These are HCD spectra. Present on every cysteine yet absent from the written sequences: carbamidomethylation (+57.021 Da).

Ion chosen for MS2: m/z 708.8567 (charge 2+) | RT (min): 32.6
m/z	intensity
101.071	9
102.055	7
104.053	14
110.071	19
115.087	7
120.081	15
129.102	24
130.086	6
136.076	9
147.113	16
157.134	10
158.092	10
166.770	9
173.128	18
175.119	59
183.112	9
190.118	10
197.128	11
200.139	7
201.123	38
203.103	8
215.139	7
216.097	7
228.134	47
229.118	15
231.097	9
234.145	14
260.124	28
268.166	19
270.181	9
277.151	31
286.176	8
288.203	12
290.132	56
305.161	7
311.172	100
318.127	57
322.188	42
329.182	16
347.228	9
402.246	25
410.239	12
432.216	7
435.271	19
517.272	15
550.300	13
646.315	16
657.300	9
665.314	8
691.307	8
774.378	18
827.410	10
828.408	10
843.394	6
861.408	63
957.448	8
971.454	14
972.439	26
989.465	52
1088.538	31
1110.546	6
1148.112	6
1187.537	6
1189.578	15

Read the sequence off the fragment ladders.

The precursor ion (m/z 708.8567, charge 2+) has a neutral mass of 1415.699 Da.

Series: y; read from: C-terminus; start: water plus a proton (19.018):
y1 175.119: +156.101 = R
y2 288.203: +113.084 = L/I
y3 402.246: +114.043 = N
y4 517.272: +115.026 = D
y5 646.315: +129.043 = E
y6 774.378: +128.063 = Q
y7 861.408: +87.030 = S
y8 989.465: +128.057 = Q
y9 1088.538: +99.073 = V
y10 1189.578: +101.040 = T
Difference between MH+ and the last y ion: 227.13 = a mass that would fit A + R, or L/I + N, or Q + V

b ladder, read from the N-terminal end, beginning with a proton (1.007):
b2 228.134: +227.127 = a mass that would fit A + R, or L/I + N, or Q + V
b3 329.182: +101.048 = T

Putting the steps together: <gap 227.127>TVQSQEDNLR. This is not a full sequence. L = Leu or Ile.

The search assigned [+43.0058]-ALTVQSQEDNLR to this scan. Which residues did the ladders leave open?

227.127 = [+43.0058]-AL (calculated 227.127)
The whole peptide comes to 1415.700 Da, against 1415.699 measured.

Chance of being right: 0.99
Peak labels:
imm(Q): 101.071
imm(E): 102.055
y1-NH3+: 158.092
internal-TV-CO: 173.128
y1+: 175.119
internal-TV-H2O: 183.112
internal-LT-H2O: 197.128
a2+: 200.139
internal-TV: 201.123
internal-LT: 215.139
internal-QS: 216.097
b2+: 228.134
y2+: 288.203
b3-H2O+: 311.172
b3+: 329.182
y3+: 402.246
b4-H2O+: 410.239
y4+: 517.272
y5+: 646.315
y6+: 774.378
y7-H2O+: 843.394
y7+: 861.408
y8-H2O+: 971.454
y8-NH3+: 972.439
y8+: 989.465
y9+: 1088.538
y10+: 1189.578